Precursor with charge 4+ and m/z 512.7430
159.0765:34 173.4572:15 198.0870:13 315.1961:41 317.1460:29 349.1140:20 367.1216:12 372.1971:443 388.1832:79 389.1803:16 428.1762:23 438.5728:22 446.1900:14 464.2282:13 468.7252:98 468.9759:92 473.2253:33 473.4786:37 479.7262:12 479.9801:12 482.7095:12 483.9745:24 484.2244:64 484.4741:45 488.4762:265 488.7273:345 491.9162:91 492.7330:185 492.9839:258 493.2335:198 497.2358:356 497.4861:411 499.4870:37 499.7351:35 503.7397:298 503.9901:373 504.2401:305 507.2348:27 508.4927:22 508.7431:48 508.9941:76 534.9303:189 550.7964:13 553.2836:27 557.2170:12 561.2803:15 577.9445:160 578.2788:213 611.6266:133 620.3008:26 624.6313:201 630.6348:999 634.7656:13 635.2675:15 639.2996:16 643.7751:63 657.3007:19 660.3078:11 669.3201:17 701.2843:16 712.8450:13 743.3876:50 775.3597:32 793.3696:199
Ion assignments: 159.0765: b2 | 198.0870: b3-H2O | 315.1961: y5(2+) | 317.1460: b4 | 428.1762: b5-H2O | 438.5728: y11(3+) | 446.1900: b5 | 473.2253: y16(4+) | 473.4786: y16(4+) M+1 | 491.9162: y12(3+) | 508.4927: precursor-NH3(4+) | 508.7431: precursor-NH3(4+) M+1 | 508.9941: precursor-NH3(4+) M+2 | 534.9303: y13(3+) | 550.7964: y9(2+) | 557.2170: b6-H2O | 577.9445: y14(3+) | 578.2788: y14(3+) M+1 | 611.6266: y15(3+) | 630.6348: y16(3+) | 643.7751: b12-H2O(2+) | 701.2843: b13-H2O(2+)
Sequences that fit:
1. GTGTEEC(+57.02)GRINEDRGIQR (very likely, 90%)
Modifications: carbamidomethylation on C7 | Formula: C79H134N30O32S | Error: -3.5 ppm | Cleavages seen: 8 of 17 | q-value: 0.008 | Taxon: Mus musculus | Order not fixed by the main ion series: G1-T2, G8-R9, I10-D13, R14-R18

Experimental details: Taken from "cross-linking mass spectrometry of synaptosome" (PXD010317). Sample origin: Mus musculus. Synaptosomes/microsomes isolated by sucrose-gradient centrifugation, cross-linked with 1 mM DSSO, reduced, alkylated, Lys-C/trypsin digested, SCX fractionated; C18 reversed-phase LC on Orbitrap with CID-MS2-MS3-ETD-MS2 acquisition. Sample conditions: run type: fraction series; strain: C57BL/6; material: hippocampus; extract: synaptosome fraction; treatment: DSSO cross-linking; fraction: SCX fraction 19. Digested with trypsin. Instrument: LTQ Orbitrap Elite, CID.